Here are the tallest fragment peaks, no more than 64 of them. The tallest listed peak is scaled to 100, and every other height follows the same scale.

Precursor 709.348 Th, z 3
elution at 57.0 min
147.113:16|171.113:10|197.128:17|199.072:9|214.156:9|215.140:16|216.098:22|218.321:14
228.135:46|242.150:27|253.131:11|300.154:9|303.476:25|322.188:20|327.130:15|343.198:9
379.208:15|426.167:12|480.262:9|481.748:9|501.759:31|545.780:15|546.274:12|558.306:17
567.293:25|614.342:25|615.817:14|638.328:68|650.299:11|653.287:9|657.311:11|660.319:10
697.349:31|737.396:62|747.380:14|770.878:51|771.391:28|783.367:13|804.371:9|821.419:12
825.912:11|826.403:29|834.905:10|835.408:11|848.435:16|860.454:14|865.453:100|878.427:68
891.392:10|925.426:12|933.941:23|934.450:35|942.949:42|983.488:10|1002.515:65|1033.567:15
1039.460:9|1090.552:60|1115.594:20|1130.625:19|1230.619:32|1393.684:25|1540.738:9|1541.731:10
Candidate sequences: {"AGIESQFYDLHQVASTFGR": "99%"}
Modified residues: none | Calculated monoisotopic mass: 2125.0229 Da | Matched intensity: 67% | Cleavages seen: 14 of 18 | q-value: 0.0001 | Observed mass: 2125.022 Da | Residues the ladder does not order: A1-I3, F17-R19
Fragment matches: 171.113 = int. GI | 214.156 = a3 | 216.098 = int. SQ | 228.135 = int. QV | 242.150 = b3 | 300.154 = int. GIE | 379.208 = y3 | 426.167 = int. FYD | 480.262 = y4 | 501.759 = y9++ | 558.306 = y10++ | 567.293 = y5 | 615.817 = y11++ | 638.328 = y6 | 697.349 = y12++ | 737.396 = y7 | 770.878 = y13++ | 825.912 = y14-H2O++ | 826.403 = y14-NH3++ | 834.905 = y14++ | 835.408 = y14++ 13C | 848.435 = y8-NH3 | 865.453 = y8 | 878.427 = y15++ | 933.941 = y16-H2O++ | 934.450 = y16-NH3++ | 942.949 = y16++ | 1002.515 = y9 | 1115.594 = y10 | 1230.619 = y11 | 1393.684 = y12 | 1540.738 = y13 | 1541.731 = b14-H2O

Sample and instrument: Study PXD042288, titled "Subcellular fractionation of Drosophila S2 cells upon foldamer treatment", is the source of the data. The sample was prepared from Drosophila melanogaster. Sample details: material: cultured cells; medium: Schneider's Drosophila medium; time: 48 h. The digest was prepared with trypsin. Data were collected with HCD fragmentation on Q Exactive HF.